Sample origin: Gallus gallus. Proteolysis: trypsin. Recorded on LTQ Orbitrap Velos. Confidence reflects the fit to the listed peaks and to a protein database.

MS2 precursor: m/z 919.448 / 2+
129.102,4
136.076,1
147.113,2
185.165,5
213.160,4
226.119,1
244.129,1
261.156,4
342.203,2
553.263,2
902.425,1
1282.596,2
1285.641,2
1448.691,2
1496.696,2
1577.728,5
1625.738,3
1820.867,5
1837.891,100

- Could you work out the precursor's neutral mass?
  M = (m/z − 1.00728) × 2 = 1836.881 Da.

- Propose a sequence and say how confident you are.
  LVEVDTSRQQEYENK
Confidence: 99%

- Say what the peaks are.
  1837.891 prec
1577.728 b13
185.165 a2
261.156 y2
213.160 b2
129.102 y1-H2O
1625.738 y13
1496.696 y12
1282.596 y10
553.263 y4
1448.691 b12
1285.641 b11
342.203 b3
147.113 y1
244.129 y2-NH3
136.076 immonium Y

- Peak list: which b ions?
  b2, b3, b11, b12 and b13.